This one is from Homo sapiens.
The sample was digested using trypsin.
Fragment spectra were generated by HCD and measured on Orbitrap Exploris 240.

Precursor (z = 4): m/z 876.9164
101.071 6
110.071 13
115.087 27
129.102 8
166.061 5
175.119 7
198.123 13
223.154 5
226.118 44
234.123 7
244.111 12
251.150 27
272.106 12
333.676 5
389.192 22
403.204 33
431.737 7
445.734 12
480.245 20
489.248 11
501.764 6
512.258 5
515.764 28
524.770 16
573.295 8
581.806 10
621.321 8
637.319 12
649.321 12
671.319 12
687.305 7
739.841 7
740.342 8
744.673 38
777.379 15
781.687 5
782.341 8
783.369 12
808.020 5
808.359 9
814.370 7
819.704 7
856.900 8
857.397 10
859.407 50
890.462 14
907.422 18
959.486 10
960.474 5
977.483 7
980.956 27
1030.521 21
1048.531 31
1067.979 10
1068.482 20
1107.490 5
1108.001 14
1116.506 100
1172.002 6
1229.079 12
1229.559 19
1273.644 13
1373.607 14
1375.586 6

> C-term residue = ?
Arginine, written R.

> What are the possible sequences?
LHNFHQLSAPQPC[+71.0371]FTFSHPNRDPMIDNNR [0.90]

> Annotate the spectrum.
175.119 (y1+), 403.204 (y3+), 859.407 (y7+), 671.319 (y11++), 739.841 (y12++), 783.369 (y13++), 856.900 (y14++), 907.422 (y15++), 980.956 (y16++), 1067.979 (y17++), 1116.506 (y18++), 744.673 (y18+++), 819.704 (y20+++), 251.150 (b2+), 512.258 (b4+), 649.321 (b5+), 777.379 (b6+), 389.192 (b6++), 890.462 (b7+), 445.734 (b7++), 489.248 (b8++), 1048.531 (b9+), 524.770 (b9++), 573.295 (b10++), 1273.644 (b11+), 637.319 (b11++), 1107.490 (y18-H2O++), 1108.001 (y18-NH3++), 959.486 (b8-H2O+), 960.474 (b8-NH3+), 480.245 (b8-H2O++), 1030.521 (b9-H2O+), 515.764 (b9-H2O++), 223.154 (a2+), 621.321 (a5+), 198.123 (int PQ-CO), 226.118 (int PQ), 244.111 (int PC[+71.0371]-CO), 272.106 (int PC[+71.0371]), 101.071 (Q immonium), 110.071 (H immonium), 740.342 (y12++ iso1), 857.397 (y14++ iso1), 1068.482 (y17++ iso1)

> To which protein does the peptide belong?
Protein arginine N-methyltransferase 5 (PRMT5, O14744), residues 506 to 534.